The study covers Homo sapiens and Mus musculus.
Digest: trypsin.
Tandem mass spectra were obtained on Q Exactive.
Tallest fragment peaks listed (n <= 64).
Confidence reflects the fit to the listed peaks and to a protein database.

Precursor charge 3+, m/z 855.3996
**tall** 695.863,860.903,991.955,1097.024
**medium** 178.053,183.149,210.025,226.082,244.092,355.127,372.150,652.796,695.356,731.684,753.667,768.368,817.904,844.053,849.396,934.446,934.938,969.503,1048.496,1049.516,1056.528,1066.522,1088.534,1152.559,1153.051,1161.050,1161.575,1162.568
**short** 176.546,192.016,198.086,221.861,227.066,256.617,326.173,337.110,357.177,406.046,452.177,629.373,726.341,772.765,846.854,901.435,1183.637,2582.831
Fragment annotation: 226.08 -> b2-H2O, 227.07 -> b2-NH3, 244.09 -> b2, 326.17 -> internal-PID, 355.13 -> b3-NH3, 372.15 -> b3, 452.18 -> b4-NH3, 695.36 -> y12 2+, 695.86 -> y12 2+ 13C, 731.68 -> y19 3+, 849.40 -> precursor-H2O 3+, 860.90 -> y15 2+, 934.45 -> y16 2+, 991.96 -> y17 2+, 1048.50 -> y18 2+, 1097.02 -> y19 2+, 1161.05 -> y20 2+, 1162.57 -> y10
Interpretation: QDQPIDFSEDARPSPCYQLAQR
How sure: 90%
Modified residues: none
Formula: C109H166N32O38S
Theoretical neutral mass: 2563.1762 Da
Error: +0.3 ppm
Matched intensity: 57%
Residues the ladder does not order: Q1-D2, S8-D10, A11-R12, P13-R22